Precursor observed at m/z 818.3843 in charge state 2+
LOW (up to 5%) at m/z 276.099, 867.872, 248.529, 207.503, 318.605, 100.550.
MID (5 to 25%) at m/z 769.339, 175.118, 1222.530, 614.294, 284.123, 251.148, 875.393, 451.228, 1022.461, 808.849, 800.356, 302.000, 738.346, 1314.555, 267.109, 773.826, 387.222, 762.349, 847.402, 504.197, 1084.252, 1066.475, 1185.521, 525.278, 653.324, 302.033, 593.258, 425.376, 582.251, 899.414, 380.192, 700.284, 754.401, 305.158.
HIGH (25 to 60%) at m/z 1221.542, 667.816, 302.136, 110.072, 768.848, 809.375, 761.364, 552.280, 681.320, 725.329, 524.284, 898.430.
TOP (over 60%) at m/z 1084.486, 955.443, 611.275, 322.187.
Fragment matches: [(1084.486, "y8"), (955.443, "y7"), (611.275, "y9²⁺"), (322.187, "y2"), (1221.542, "y9"), (667.816, "y10²⁺"), (302.136, "b3"), (110.072, "H immonium"), (768.848, "y12²⁺"), (809.375, "parent-H2O²⁺"), (761.364, "y5"), (552.280, "b5"), (681.320, "b6"), (725.329, "y11²⁺"), (524.284, "a5"), (898.430, "y6"), (175.118, "y1"), (614.294, "y4"), (284.123, "b3-H2O"), (251.148, "internal LH"), (875.393, "b8"), (451.228, "y3"), (1022.461, "b9"), (738.346, "b7"), (1314.555, "b11"), (267.109, "internal HE"), (847.402, "a8"), (1066.475, "y8-H2O"), (1185.521, "b10"), (653.324, "a6"), (593.258, "b10²⁺"), (380.192, "internal LHE"), (305.158, "y2-NH3")]
Top candidate: VSDLHEGHFYEFR 99%
Molecular formula: C75H102N20O22; Calculated mass: 1634.7478 Da; Error: +3.8 ppm; Cleavages seen: 12 of 12; Protein's organism: Homo sapiens; Measured neutral mass: 1634.754 Da

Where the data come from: Species of origin: Homo sapiens. Recorded for this sample: run type: pooled QC; method: Q Exactive HF-X, label-free data-dependent acquisition, unfractionated. Proteins were cut into peptides with trypsin. Fragment ions were generated by HCD.